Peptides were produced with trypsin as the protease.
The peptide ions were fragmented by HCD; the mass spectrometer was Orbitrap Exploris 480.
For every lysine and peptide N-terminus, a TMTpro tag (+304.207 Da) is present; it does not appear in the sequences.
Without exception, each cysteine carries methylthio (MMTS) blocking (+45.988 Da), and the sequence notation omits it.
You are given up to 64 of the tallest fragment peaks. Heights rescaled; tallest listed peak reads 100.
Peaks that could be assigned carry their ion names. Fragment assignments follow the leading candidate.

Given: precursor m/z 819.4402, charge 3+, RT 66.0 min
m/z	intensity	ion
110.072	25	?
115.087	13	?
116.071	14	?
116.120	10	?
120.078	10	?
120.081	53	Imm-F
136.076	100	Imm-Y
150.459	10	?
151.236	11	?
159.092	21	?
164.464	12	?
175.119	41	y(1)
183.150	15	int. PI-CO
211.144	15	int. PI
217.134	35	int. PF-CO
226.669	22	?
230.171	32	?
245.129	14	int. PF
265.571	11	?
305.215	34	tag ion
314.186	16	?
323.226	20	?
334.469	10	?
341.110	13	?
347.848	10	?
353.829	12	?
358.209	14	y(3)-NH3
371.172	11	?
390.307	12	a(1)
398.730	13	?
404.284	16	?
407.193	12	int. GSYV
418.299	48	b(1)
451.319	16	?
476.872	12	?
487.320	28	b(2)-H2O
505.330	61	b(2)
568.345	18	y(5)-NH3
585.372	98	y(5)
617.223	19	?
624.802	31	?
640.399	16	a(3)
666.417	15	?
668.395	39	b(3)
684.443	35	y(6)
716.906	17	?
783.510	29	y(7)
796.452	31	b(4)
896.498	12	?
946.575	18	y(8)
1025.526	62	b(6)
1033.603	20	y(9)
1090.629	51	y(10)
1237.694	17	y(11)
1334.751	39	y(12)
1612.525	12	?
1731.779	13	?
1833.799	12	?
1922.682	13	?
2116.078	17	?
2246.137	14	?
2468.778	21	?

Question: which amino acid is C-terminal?
That is arginine (R).

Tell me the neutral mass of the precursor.
2455.299 Da [(m/z − 1.00728) × 3].

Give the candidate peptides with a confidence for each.
#1 LSYQNDPPFGSYVVPITVR | 0.99

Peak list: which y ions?
y1, y5, y6, y7, y8, y9, y10, y11 and y12.

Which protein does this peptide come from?
Desmocollin-2 (DSC2, Q02487), residues 635 to 653.